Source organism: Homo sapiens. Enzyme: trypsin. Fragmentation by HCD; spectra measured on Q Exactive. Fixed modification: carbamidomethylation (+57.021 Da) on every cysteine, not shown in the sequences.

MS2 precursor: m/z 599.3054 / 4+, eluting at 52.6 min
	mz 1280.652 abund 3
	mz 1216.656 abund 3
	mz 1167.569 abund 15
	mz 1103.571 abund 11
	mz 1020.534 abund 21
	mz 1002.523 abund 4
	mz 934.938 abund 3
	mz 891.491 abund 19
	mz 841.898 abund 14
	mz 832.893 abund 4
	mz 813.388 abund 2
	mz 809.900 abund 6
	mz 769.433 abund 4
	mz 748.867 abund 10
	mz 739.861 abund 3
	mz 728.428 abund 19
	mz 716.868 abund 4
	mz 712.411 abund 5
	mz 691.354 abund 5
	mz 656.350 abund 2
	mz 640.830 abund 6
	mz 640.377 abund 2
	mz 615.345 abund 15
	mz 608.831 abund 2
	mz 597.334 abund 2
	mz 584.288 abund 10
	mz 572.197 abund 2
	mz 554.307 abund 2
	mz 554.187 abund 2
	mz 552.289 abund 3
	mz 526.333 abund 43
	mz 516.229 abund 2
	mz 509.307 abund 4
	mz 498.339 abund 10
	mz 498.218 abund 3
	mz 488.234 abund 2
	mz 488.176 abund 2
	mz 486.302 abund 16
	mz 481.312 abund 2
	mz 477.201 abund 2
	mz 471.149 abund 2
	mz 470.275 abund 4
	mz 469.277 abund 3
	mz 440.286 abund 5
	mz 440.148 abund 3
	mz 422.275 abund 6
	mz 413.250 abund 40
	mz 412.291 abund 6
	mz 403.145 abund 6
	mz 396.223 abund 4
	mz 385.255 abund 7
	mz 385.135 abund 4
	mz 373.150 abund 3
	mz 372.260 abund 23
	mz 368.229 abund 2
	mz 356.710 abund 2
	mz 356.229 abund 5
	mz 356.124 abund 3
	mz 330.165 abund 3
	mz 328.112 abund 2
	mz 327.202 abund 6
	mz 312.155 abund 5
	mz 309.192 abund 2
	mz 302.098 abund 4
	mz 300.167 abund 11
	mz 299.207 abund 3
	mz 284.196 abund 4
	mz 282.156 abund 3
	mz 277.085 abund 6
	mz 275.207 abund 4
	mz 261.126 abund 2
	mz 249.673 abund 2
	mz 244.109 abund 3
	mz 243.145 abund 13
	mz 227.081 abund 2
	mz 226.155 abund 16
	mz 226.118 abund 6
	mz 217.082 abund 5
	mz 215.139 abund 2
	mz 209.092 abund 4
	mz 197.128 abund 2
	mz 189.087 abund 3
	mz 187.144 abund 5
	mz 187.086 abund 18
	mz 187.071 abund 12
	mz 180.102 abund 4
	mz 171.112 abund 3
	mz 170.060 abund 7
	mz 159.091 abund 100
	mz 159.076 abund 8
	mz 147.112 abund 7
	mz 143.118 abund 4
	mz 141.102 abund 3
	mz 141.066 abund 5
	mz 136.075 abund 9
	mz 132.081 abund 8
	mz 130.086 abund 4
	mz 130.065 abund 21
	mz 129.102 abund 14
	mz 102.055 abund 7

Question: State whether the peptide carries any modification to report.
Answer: Yes, it carries oxidation on M12.

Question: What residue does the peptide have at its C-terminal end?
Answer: K (lysine).

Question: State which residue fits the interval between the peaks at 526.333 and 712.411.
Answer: The residue mass of tryptophan (W) is 186.079, which matches the gap of 186.078.

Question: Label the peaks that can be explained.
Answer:
147.112 → y1+
275.207 → y2+
372.260 → y3+
486.302 → y4+
615.345 → y5+
728.428 → y6+
891.491 → y7+
1020.534 → y8+
1167.569 → y9+
584.288 → y9++
1280.652 → y10+
640.830 → y10++
691.354 → y11++
748.867 → y12++
813.388 → y13++
841.898 → y14++
934.938 → y15++
243.145 → b2+
300.167 → b3+
413.250 → b4+
526.333 → b5+
712.411 → b6+
356.710 → b6++
769.433 → b7+
129.102 → y1-H2O+
130.086 → y1-NH3+
469.277 → y4-NH3+
597.334 → y5-H2O+
1002.523 → y8-H2O+
1103.571 → y9-CH4SO+
552.289 → y9-CH4SO++
1216.656 → y10-CH4SO+
608.831 → y10-CH4SO++
716.868 → y12-CH4SO++
739.861 → y12-H2O++
809.900 → y14-CH4SO++
832.893 → y14-H2O++
226.118 → b2-NH3+
282.156 → b3-H2O+
396.223 → b4-NH3+
509.307 → b5-NH3+
385.255 → a4+
498.339 → a5+
143.118 → int(GI-CO)
159.076 → int(GE-CO)
171.112 → int(GI)
187.071 → int(GE)
187.144 → int(TL-CO)
189.087 → int(DT-CO)
197.128 → int(TL-H2O)
215.139 → int(TL)
217.082 → int(DT)
226.155 → int(PK)
244.109 → int(WG)
261.126 → int(LM[Oxidation])
277.085 → int(M[Oxidation]E)
284.196 → int(GII)
299.207 → int(KGI)
302.098 → int(GED)
312.155 → int(DTL-H2O)
330.165 → int(DTL)
373.150 → int(WGE)
403.145 → int(GEDT)
412.291 → int(KGII)
440.148 → int(M[Oxidation]EY)
470.275 → int(GIIW)
477.201 → int(DTLM[Oxidation])
488.176 → int(WGED)
102.055 → Imm-E
136.075 → Imm-Y
159.091 → Imm-W

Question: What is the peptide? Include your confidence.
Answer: NKGIIWGEDTLM[Oxidation]EYLENPKK 99%

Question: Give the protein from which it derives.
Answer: Cytochrome c (CYCS, P99999), residues 55 to 74.

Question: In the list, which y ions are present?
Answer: y1, y2, y3, y4, y5, y6, y7, y8, y9, y10, y11, y12, y13, y14 and y15.